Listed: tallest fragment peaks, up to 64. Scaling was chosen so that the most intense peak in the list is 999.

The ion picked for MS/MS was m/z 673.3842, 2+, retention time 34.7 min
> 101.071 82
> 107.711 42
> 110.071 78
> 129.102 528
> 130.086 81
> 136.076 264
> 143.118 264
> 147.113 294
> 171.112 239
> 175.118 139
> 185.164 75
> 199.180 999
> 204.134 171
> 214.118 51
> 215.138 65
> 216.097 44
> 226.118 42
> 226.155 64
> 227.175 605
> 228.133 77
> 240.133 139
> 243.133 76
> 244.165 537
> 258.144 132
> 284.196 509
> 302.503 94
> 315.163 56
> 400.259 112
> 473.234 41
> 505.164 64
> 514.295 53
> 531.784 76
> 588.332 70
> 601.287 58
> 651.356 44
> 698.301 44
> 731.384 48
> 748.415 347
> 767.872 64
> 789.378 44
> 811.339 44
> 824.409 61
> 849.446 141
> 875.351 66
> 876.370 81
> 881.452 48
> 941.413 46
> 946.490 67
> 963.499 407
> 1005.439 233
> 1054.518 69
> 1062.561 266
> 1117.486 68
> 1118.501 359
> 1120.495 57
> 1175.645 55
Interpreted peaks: y1 = 147.11, y2 = 204.13, y4 = 400.26, y5 = 514.30, y6 = 651.36, y7 = 748.42, y8 = 849.45, y9 = 963.50, y10 = 1062.56, y10^2 = 531.78, y11 = 1175.65, y11^2 = 588.33, b2 = 171.11, b3 = 284.20, y1-18 = 129.10, y1-17 = 130.09, y7-17 = 731.38, y9-17 = 946.49, a2 = 143.12, VNT internal = 315.16, immonium H = 110.07
Suggested sequence: GIIVNTPHNPVGK
Conf.: 0.99
Modified residues: none | Theoretical neutral mass: 1344.7514 Da | Mass error: +1.8 ppm | Explained intensity: 44% | Precursor neutral mass: 1344.754 Da

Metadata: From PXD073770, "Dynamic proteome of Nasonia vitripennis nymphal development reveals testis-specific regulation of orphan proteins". The sample was sourced from Nasonia vitripennis. Proteins were subjected to digestion with trypsin. Mass spectrometer: Q Exactive HF.